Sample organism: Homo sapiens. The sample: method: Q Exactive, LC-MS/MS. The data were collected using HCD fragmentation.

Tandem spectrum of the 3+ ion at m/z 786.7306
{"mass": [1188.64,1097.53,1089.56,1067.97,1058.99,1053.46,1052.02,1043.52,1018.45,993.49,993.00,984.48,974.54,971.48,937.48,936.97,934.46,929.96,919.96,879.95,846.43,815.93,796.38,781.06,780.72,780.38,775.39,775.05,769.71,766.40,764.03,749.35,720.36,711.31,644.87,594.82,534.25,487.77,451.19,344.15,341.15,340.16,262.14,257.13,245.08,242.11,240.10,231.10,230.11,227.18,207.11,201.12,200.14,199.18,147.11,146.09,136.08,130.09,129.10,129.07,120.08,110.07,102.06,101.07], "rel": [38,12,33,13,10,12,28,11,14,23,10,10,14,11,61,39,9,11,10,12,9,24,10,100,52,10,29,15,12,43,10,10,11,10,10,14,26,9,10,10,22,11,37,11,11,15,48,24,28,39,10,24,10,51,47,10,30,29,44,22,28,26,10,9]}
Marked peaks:
147.11 y1
262.14 y2
974.54 y8
487.77 y8^2
1089.56 y9
1188.64 y10
594.82 y10^2
766.40 y13^2
815.93 y14^2
879.95 y15^2
936.97 y16^2
257.13 b2
129.10 y1-H2O
130.09 y1-NH3
240.10 b2-NH3
340.16 b3-H2O
341.15 b3-NH3
711.31 b6-NH3
1053.46 b9-H2O
1097.53 b19-H2O^2
101.07 a1
780.72 p-H2O^3
781.06 p-NH3^3
230.11 internal QT
245.08 internal DE
344.15 internal VDE
102.06 immonium E
937.48 y16^2 iso1
Likeliest peptide: QQTQNQVDEVVDIMRVNVDK
Chance of being right: 99%
Modified residues: none; Theoretical neutral mass: 2357.1645 Da; Matched intensity: 56%; Bonds covered: 10 of 19; Protein match: Vesicle-associated membrane protein 3 (VAMP3, Q15836); Taxon: Homo sapiens